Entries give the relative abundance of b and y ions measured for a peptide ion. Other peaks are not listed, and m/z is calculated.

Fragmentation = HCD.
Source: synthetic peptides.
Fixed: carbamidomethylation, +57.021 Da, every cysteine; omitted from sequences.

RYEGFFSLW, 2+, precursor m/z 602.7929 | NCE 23
205.097 69 y1
318.181 20 y2
405.213 5 y3
444.206 8 b7 2+
449.214 1 b3
500.748 2 b8 2+
552.282 4 y4
653.304 9 b5
800.373 15 b6
887.405 39 b7
1000.489 100 b8

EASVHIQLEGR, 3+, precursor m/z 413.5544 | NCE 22
175.119 1 y1
201.087 1 b2
232.140 26 y2
237.637 6 y4 2+
301.666 3 y5 2+
358.208 3 y6 2+
361.183 47 y3
426.738 68 y7 2+
474.267 52 y4
476.272 25 y8 2+
519.788 100 y9 2+
555.307 11 y10 2+
602.326 13 y5
715.410 8 y6

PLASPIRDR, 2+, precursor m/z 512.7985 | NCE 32
175.119 100 y1
211.144 50 b2
282.181 23 b3
290.146 9 y2
328.696 9 y5 2+
369.213 14 b4
372.212 14 y6 2+
407.730 23 y7 2+
464.272 27 y8 2+
656.384 18 y5
743.416 9 y6
814.453 23 y7
850.478 64 b8

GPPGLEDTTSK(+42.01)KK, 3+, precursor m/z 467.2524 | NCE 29
147.113 4 y1
155.081 24 b2
275.208 3 y2
367.724 1 y6 2+
489.759 2 y8 2+
532.345 4 y4
546.301 4 y9 2+
574.812 12 y10 2+
623.338 100 y11 2+
633.393 4 y5
734.441 7 y6
849.468 8 y7
978.510 7 y8
1091.594 2 y9
1148.616 4 y10

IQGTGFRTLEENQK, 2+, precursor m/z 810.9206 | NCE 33
147.113 51 y1
242.150 91 b2
275.171 37 y2
299.171 24 b3
389.214 49 y3
400.219 5 b4
518.257 31 y4
604.309 3 b6
611.315 5 y10 2+
616.817 10 b11 2+
647.299 19 y5
661.839 5 y11 2+
673.839 8 b12 2+
690.349 31 y12 2+
737.868 11 b13 2+
754.379 67 y13 2+
760.410 21 b7
861.458 23 b8
974.542 27 b9
1017.532 9 y8
1103.584 63 b10
1164.601 4 y9
1221.622 21 y10
1232.627 59 b11
1322.670 10 y11
1346.670 79 b12
1379.691 100 y12
1474.729 22 b13
1507.750 9 y13